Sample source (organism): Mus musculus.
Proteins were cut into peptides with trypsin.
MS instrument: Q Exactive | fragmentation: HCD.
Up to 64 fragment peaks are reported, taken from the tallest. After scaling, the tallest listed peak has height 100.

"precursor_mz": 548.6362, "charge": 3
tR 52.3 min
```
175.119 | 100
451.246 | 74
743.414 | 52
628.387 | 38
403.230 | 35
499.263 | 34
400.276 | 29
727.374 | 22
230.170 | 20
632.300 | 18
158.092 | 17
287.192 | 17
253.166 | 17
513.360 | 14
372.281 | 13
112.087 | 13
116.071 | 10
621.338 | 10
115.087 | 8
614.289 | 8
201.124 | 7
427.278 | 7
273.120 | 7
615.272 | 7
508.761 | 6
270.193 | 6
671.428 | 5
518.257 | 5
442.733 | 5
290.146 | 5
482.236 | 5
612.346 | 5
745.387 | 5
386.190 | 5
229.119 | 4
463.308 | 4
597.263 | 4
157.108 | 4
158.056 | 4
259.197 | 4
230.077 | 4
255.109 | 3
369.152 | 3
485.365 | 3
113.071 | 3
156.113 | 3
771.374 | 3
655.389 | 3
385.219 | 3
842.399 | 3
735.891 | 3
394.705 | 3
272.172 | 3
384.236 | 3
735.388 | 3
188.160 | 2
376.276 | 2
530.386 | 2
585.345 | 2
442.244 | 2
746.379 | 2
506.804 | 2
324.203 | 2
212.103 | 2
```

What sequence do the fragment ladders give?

The precursor ion (m/z 548.6362, charge 3+) has a neutral mass of 1642.887 Da.

From a start of water plus a proton (19.018), the y ions read from the C-terminal end:
y1 175.119: +156.101 = R
y2 290.146: +115.027 = D
y3 403.230: +113.084 = L/I
y4 518.257: +115.027 = D
y5 632.300: +114.043 = N
Intact peptide (MH+) less the final y ion: 1011.59 = a stretch of undetermined residues

Beginning at a proton (1.007), read the b ions from the N-terminus:
b1 287.192: +286.185 = G with the terminal +229.16
b2 400.276: +113.084 = L/I
b3 513.360: +113.084 = L/I
b4 628.387: +115.027 = D
b5 743.414: +115.027 = D

Between the cleavages of b 743.414 and y 632.300, by the precursor mass: 269.19 = a gap that could be L/I + R

From these steps alone: [TMT6plex]-GLLDD[269.19]NDLDR. Mass does not tell L from I, so L stands for either.

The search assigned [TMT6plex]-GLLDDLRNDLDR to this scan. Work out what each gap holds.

The gap of 269.19 is LR, calculated 269.185.
The peptide's calculated mass is 1642.884 Da.

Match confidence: secure, 99%
Ion assignments:
R-NH3 immonium 112.087
y1-H2O 157.108
y1-NH3 158.092
y1 175.119
int LD-CO 201.124
int LD 229.119
int ND 230.077
whole tag 230.170
a1 259.197
int LR 270.193
y2-NH3 273.120
b1 287.192
y2 290.146
a2 372.281
int LRN 384.236
y3-H2O 385.219
y6-NH3²⁺ 386.190
y6²⁺ 394.705
b2 400.276
y3 403.230
y7-H2O²⁺ 442.244
y7-NH3²⁺ 442.733
y7²⁺ 451.246
a3 485.365
int DLRN 499.263
b7²⁺ 506.804
y8²⁺ 508.761
b3 513.360
y4 518.257
y5-H2O 614.289
y5-NH3 615.272
b9²⁺ 621.338
b4 628.387
y5 632.300
b11²⁺ 735.388
b11²⁺ M+1 735.891
b5 743.414
y6-NH3 771.374